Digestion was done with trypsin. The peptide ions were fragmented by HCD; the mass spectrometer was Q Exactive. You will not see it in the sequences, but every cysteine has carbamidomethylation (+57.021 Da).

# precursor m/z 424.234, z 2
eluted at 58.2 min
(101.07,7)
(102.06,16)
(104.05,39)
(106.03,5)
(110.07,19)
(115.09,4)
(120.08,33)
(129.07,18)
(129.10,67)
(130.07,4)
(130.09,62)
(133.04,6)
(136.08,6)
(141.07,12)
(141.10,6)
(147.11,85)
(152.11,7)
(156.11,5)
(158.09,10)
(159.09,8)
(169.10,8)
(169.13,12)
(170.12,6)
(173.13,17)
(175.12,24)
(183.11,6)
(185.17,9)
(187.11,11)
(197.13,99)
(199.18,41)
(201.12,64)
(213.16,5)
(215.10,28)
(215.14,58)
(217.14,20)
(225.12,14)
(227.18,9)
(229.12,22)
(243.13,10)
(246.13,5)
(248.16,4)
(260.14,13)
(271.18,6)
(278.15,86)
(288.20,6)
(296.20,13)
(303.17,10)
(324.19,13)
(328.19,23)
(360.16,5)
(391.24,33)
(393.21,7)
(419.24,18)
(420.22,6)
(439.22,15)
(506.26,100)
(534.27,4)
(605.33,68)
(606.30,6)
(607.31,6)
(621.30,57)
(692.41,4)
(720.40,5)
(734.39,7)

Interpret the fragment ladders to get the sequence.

The precursor has m/z 424.234 and charge 2+, which gives a neutral mass of 846.453 Da.

Reading from the C-terminal end, the y series starts at water plus a proton (19.018):
y1 147.11: +128.09 = K
y2 278.15: +131.04 = M
y3 391.24: +113.09 = L/I
y4 506.26: +115.02 = D
y5 605.33: +99.07 = V
The whole peptide (MH+) lies 242.13 above the last y ion, matching a gap, perhaps E + L/I, or K + N

What the steps support is [242.13 Da]VDLMK; they leave the rest open. Leu and Ile weigh the same, so both are written L.

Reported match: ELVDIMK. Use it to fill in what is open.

The gap of 242.13 is EL, calculated 242.127.
Calculated mass 846.452 Da; observed 846.453 Da.

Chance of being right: 99%
Peak annotations: 102.06 (a1), 104.05 (imm(M)), 129.10 (y1-18), 130.09 (y1-17), 147.11 (y1), 185.17 (LV-28 internal), 187.11 (VD-28 internal), 201.12 (DI-28 internal), 213.16 (LV internal), 215.10 (VD internal), 215.14 (a2), 225.12 (b2-18), 229.12 (DI internal), 243.13 (b2), 260.14 (y2-18), 278.15 (y2), 303.17 (y5^2), 324.19 (b3-18), 328.19 (LVD internal), 360.16 (DIM internal), 391.24 (y3), 439.22 (b4-18), 506.26 (y4), 605.33 (y5)